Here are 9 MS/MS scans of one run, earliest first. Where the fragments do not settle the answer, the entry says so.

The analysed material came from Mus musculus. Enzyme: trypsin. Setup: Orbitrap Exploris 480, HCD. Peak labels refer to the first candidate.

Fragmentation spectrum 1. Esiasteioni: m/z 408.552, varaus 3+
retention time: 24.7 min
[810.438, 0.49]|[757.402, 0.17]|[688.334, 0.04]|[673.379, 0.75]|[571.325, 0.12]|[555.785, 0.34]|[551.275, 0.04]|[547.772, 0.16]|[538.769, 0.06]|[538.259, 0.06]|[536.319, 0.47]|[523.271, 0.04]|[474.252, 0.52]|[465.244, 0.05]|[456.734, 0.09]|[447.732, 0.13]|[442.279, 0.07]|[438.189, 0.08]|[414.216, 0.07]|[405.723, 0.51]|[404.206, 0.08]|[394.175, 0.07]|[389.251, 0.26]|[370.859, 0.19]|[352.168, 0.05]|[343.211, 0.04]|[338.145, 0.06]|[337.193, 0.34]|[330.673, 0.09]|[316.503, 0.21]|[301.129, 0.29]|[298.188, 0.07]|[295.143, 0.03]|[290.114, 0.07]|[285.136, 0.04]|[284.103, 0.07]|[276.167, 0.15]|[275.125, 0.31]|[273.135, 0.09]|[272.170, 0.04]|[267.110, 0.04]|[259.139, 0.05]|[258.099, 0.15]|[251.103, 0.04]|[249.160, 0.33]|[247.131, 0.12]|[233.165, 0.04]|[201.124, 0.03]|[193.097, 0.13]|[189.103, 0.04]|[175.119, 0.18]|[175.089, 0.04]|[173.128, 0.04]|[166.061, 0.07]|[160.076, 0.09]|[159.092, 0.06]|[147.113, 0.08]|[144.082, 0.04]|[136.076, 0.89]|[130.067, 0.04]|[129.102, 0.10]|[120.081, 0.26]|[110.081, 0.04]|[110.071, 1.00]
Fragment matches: y1+ at 175.12; y2+ at 276.17; y3+ at 389.25; y4+ at 536.32; y5+ at 673.38; y5++ at 337.19; y6+ at 810.44; y6++ at 405.72; y7++ at 474.25; y7+++ at 316.50; y8++ at 555.79; y8+++ at 370.86; b3+ at 414.22; b4+ at 551.28; b5+ at 688.33; y7-H2O++ at 465.24; a2+ at 249.16; HH-CO internal at 247.13; YH-CO internal at 273.14; HH internal at 275.13; HF internal at 285.14; YH internal at 301.13; YHH internal at 438.19; imm(H) at 110.07; imm(F) at 120.08; imm(Y) at 136.08
Assignment: LYHHHFITR
Match confidence: 99%
Bond coverage: 8 of 8

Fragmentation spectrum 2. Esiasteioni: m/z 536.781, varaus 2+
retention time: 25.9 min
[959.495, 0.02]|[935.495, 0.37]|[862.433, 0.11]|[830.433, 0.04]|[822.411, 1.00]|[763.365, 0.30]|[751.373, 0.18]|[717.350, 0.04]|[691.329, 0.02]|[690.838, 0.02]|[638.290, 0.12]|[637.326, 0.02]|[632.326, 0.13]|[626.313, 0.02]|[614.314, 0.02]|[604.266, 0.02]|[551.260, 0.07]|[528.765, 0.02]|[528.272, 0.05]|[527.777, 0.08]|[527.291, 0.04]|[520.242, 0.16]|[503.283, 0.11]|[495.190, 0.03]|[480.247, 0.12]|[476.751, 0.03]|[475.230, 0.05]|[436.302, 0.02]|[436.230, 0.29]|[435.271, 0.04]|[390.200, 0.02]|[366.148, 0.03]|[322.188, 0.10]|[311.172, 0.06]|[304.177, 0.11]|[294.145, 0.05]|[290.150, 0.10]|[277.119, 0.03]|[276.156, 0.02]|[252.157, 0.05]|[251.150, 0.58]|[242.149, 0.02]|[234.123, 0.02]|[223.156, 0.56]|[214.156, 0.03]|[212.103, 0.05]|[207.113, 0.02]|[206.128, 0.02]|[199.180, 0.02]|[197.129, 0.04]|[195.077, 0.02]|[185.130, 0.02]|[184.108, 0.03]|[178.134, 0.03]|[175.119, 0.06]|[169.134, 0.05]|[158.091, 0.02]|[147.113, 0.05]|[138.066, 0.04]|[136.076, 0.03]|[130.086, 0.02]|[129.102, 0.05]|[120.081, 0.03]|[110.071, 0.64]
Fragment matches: y1+ at 175.12; y3+ at 436.23; y4+ at 551.26; y5+ at 638.29; y7+ at 822.41; y8+ at 935.50; b2+ at 251.15; b3+ at 322.19; b4+ at 435.27; b6+ at 637.33; b7+ at 751.37; y1-NH3+ at 158.09; b3-H2O+ at 304.18; a2+ at 223.16; precursor-H2O++ at 527.78; precursor-NH3++ at 528.27; LA internal at 185.13; imm(H) at 110.07; imm(F) at 120.08
Assignment: HLALSN(deam)NFR
Match confidence: 99%
Bond coverage: 8 of 8

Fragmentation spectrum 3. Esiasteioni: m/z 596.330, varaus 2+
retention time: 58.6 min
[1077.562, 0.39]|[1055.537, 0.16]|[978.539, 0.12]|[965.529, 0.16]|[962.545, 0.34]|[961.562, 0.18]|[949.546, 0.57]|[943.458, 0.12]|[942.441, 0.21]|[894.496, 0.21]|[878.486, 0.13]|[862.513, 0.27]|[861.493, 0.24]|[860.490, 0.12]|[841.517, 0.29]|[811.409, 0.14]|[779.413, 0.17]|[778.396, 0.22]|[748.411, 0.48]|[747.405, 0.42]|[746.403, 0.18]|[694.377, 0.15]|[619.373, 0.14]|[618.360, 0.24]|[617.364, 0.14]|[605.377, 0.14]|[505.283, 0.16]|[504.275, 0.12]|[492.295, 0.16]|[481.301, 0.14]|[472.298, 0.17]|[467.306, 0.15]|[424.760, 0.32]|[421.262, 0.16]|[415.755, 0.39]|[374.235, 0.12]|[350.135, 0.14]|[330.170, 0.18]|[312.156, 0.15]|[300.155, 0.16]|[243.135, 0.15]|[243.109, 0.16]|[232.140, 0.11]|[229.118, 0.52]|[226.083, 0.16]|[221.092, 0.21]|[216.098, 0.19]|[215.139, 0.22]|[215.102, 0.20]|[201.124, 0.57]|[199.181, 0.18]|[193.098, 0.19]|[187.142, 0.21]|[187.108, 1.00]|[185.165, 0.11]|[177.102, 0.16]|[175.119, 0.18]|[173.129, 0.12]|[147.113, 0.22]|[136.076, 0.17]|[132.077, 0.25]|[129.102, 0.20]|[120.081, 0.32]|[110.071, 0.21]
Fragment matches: y1+ at 175.12; y2+ at 232.14; y4+ at 492.30; y5+ at 605.38; y8+ at 862.51; y9+ at 949.55; b2+ at 243.11; b2-NH3+ at 226.08; imm(F) at 120.08
Assignment: NQSGSLLFIGR
Match confidence: 85%
Bond coverage: 6 of 10

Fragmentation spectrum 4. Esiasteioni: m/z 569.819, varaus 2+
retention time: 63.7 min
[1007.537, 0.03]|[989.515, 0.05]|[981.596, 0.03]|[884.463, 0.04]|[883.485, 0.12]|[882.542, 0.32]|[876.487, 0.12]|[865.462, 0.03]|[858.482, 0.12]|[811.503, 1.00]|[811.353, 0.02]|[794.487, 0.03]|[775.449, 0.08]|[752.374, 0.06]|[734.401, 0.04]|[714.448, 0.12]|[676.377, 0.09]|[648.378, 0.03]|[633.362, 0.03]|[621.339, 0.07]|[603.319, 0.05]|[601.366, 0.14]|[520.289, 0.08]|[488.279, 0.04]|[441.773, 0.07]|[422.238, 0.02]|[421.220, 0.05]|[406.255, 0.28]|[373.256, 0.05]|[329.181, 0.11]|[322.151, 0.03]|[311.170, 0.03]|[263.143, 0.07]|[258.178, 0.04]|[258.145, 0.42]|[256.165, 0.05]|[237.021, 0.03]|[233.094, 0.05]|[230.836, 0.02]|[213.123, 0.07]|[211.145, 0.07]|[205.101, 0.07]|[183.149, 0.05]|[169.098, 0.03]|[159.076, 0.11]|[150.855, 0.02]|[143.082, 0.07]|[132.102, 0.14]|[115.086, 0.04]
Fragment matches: y1+ at 132.10; y2+ at 263.14; y8+ at 883.49; b2+ at 143.08; b3+ at 256.17; b7+ at 676.38; b8+ at 775.45; b9+ at 876.49; b10+ at 1007.54; y8-H2O+ at 865.46; b5-H2O+ at 422.24; b9-H2O+ at 858.48; b10-H2O+ at 989.52; a2+ at 115.09; PSH internal at 322.15; PSHV internal at 421.22; PSHVV internal at 520.29; PSHVVT internal at 621.34
Assignment: AALPSHVVTML
Match confidence: 99%
Bond coverage: 6 of 10

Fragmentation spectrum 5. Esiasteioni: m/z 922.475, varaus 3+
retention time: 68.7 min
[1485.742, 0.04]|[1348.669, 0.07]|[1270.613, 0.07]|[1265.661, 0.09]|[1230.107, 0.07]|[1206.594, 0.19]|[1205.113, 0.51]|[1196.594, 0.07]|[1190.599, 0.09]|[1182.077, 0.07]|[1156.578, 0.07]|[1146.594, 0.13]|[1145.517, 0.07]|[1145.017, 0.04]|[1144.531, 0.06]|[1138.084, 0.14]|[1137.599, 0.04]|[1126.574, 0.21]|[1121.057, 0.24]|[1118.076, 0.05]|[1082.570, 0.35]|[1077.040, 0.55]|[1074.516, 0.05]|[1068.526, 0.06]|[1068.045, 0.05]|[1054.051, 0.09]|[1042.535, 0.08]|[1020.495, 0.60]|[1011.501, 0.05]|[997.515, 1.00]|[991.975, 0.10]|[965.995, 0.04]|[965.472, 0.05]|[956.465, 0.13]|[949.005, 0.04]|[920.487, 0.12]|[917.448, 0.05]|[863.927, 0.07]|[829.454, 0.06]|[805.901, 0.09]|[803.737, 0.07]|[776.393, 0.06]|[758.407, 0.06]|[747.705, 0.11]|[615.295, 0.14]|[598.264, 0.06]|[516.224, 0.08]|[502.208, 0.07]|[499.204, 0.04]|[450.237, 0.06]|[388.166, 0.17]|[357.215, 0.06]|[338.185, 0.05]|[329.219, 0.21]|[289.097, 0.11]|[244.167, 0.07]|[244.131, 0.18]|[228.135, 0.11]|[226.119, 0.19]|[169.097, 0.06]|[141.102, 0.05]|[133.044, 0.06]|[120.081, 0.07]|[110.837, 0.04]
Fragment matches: y11+ at 1265.66; y16++ at 965.47; y19++ at 1121.06; y20++ at 1156.58; y21++ at 1205.11; b3+ at 244.13; b4+ at 357.22; y16-H2O++ at 956.47; y21-NH3++ at 1196.59; b2-H2O+ at 169.10; b3-H2O+ at 226.12; b20-H2O++ at 1054.05; a4+ at 329.22
Assignment: VSGLPAPDVSWYLN(deam)GRPVQSDELHK
Match confidence: 75%

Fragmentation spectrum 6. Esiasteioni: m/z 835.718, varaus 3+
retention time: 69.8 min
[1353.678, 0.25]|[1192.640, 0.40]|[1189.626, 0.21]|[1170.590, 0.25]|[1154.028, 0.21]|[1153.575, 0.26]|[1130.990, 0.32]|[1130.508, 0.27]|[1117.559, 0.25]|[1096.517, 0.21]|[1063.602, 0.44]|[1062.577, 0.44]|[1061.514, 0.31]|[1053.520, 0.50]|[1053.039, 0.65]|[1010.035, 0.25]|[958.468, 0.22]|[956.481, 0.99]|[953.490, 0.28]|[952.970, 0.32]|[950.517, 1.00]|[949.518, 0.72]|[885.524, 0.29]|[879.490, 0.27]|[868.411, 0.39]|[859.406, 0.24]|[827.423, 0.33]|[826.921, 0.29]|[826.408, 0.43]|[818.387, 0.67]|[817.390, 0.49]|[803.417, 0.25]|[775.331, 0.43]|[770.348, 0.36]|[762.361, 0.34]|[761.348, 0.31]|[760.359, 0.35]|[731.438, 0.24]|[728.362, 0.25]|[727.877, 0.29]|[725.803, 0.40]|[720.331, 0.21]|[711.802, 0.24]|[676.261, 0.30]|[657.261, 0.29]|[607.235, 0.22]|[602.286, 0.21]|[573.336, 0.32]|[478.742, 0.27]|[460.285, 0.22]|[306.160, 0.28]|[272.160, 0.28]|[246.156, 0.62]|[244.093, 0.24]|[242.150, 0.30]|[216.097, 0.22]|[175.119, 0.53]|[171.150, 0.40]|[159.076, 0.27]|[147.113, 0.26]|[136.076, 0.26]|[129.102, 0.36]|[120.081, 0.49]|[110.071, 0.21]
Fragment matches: y1+ at 175.12; y2+ at 246.16; y6+ at 602.29; y8+ at 760.36; y10+ at 956.48; y10++ at 478.74; y17++ at 868.41; b5+ at 657.26; b6+ at 770.35; b11++ at 676.26; b12++ at 725.80; b13++ at 775.33; b21++ at 1130.51; y17-H2O++ at 859.41; GDA internal at 244.09; imm(H) at 110.07; imm(F) at 120.08
Assignment: FNEEHIPDSPFVVPVASPSGDAR, carrying a calcium ion in place of two protons (+37.947 Da) at an undetermined site
Match confidence: 40%

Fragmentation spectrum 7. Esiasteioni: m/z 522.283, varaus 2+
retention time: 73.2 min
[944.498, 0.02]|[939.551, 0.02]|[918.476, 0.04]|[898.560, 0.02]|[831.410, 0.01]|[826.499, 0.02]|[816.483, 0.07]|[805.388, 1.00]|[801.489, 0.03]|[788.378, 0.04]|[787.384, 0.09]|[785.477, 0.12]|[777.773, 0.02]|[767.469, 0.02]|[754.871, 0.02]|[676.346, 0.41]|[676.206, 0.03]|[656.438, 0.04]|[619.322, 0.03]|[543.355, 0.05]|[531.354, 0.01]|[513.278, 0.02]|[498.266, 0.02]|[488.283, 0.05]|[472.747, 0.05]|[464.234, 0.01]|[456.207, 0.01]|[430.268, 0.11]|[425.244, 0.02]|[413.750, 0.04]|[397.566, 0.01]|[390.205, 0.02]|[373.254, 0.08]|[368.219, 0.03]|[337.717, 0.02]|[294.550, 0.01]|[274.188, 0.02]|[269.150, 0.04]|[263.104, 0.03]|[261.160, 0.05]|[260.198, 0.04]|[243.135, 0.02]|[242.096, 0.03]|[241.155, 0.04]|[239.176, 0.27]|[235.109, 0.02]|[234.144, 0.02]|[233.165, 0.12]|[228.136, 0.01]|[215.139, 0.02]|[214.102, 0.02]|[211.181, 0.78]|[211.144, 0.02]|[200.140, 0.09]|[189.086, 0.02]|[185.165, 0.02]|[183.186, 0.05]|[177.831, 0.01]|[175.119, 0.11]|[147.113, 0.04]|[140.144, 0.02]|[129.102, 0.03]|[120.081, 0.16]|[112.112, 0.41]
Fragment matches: y1+ at 175.12; y2+ at 274.19; y3+ at 373.25; y4+ at 488.28; y5+ at 619.32; y6+ at 676.35; y7+ at 805.39; y8+ at 918.48; b2+ at 239.18; b3+ at 368.22; b4+ at 425.24; y7-H2O+ at 787.38; a2+ at 211.18; precursor-H2O++ at 513.28; LE-CO internal at 215.14; LE internal at 243.14
Assignment: (+26)-VLEGMDVVR
Match confidence: 80%

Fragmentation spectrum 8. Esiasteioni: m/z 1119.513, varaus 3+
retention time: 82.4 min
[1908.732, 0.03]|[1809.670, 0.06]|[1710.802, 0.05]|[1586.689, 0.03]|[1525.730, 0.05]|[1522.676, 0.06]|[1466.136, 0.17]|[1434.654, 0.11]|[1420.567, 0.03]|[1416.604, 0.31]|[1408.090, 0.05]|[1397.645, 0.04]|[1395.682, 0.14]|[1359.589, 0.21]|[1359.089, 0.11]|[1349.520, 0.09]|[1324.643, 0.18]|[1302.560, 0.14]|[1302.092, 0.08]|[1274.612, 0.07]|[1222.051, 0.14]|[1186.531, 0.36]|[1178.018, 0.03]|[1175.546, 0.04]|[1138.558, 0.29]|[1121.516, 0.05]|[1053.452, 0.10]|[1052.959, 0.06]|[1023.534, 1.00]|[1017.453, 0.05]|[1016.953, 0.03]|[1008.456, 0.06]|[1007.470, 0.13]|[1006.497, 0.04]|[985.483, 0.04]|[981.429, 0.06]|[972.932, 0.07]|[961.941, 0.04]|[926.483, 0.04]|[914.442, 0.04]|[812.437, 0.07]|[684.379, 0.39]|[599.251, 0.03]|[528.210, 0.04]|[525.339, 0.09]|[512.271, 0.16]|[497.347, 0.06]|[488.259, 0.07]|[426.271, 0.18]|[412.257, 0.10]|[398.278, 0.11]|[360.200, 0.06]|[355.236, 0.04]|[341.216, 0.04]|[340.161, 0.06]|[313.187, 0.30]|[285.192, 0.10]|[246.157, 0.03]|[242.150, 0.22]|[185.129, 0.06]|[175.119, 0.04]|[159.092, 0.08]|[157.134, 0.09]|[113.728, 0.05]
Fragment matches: y1+ at 175.12; y2+ at 246.16; y3+ at 360.20; y4+ at 488.26; y6+ at 684.38; y7+ at 812.44; y8+ at 926.48; y9+ at 1023.53; y9++ at 512.27; y10+ at 1138.56; y11+ at 1324.64; y12+ at 1395.68; y14+ at 1710.80; y16++ at 972.93; y17++ at 1052.96; y20++ at 1186.53; y21++ at 1222.05; y23++ at 1359.09; y24++ at 1416.60; y25++ at 1466.14; y26++ at 1522.68; b2+ at 185.13; b3+ at 242.15; b4+ at 313.19; b5+ at 426.27; b6+ at 525.34; b9+ at 914.44; b10+ at 985.48; y20-NH3++ at 1178.02; y24-NH3++ at 1408.09; a2+ at 157.13; a4+ at 285.19; a5+ at 398.28; a6+ at 497.35; PNQ internal at 340.16; GALV internal at 341.22; LGAL internal at 355.24; imm(W) at 159.09; y17++ isotope at 1053.45; y23++ isotope at 1359.59
Assignment: ALGALVDNC(cam)APGLC(cam)PDWEAWDPNQPVQNAR and a sodium ion in place of a proton (+21.982 Da), position not fixed by the fragments
Match confidence: 90%

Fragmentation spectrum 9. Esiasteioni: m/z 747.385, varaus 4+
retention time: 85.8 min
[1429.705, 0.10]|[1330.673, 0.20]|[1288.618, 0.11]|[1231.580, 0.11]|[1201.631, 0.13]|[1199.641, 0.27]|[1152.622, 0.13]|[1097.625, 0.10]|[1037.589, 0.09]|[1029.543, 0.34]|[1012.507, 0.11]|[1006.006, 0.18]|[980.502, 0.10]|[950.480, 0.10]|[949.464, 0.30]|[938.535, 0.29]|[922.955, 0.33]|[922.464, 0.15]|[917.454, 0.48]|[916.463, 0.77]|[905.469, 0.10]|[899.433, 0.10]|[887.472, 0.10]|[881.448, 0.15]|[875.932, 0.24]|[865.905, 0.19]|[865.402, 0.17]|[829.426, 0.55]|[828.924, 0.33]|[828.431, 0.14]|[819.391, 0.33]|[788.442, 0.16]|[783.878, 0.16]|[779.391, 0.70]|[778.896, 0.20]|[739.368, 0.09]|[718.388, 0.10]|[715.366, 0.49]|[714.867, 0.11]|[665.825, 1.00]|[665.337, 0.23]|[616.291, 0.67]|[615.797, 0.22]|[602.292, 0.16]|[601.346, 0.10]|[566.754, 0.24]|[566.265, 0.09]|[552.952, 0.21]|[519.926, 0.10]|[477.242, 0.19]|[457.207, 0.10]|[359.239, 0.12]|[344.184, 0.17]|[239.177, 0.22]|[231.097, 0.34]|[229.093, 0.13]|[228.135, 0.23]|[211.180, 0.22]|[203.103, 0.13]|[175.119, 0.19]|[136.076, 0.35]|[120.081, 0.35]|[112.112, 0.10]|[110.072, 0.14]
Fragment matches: y1+ at 175.12; y3+ at 359.24; y5+ at 601.35; y7+ at 829.43; y8+ at 916.46; y9+ at 1029.54; y11+ at 1199.64; y12+ at 1330.67; y26+++ at 917.45; y27+++ at 950.48; b11++ at 566.75; b12+ at 1231.58; b12++ at 616.29; b13++ at 665.83; b14+ at 1429.71; b14++ at 715.37; b14+++ at 477.24; b15++ at 779.39; b15+++ at 519.93; b16++ at 828.92; b16+++ at 552.95; b18++ at 922.96; y8-NH3+ at 899.43; y9-NH3+ at 1012.51; VQ internal at 228.14; NN internal at 229.09; imm(H) at 110.07
Assignment: HVDAHATLN(deam)DGVVVQVMGLLSNNNQALR
Match confidence: 80%